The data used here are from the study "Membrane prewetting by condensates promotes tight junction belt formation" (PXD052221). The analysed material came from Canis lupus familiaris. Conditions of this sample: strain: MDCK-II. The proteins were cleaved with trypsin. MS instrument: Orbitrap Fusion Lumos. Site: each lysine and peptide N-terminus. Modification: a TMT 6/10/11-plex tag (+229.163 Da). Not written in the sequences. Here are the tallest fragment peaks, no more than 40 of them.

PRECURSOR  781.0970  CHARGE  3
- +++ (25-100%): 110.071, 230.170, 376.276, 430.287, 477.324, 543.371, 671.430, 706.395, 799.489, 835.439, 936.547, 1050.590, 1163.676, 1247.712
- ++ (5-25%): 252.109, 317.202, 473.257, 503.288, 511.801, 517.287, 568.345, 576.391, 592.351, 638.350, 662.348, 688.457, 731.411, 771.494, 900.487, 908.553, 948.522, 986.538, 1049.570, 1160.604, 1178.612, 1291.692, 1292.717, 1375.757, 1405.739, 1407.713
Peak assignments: y1 at 376.276, y2 at 477.324, y3 at 592.351, y4 at 706.395, y5 at 835.439, y6 at 948.522, y7 at 1049.570, y8 at 1178.612, y9 at 1291.692, y10 at 1405.739, b1 at 317.202, b2 at 430.287, b3 at 543.371, b4 at 671.430, b5 at 799.489, b6 at 936.547, b7 at 1050.590, b8 at 1163.676, b9 at 1292.717, y8-H2O at 1160.604, b7-NH3++ at 517.287, b9-NH3++ at 638.350, b10-H2O at 1375.757, a5 at 771.494, a6 at 908.553, int HN at 252.109, immonium H at 110.071, cleaved tag at 230.170
Leading candidate: SIIQQHNLETLENDTK - secure
Molecular formula: C95[13C]8H171N25[15N]2O34
Calculated mass: 2340.2691 Da
Explained intensity: 82%
Cleavages seen: 15 of 15
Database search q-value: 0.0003
From protein: Phosphatidylinositol 4-phosphate 3-kinase C2 domain-containing subunit alpha (PIK3C2A, A0A8P0NR49)
Protein positions: 859-874
Measured neutral mass: 2340.269 Da
Residues the ladder does not order: none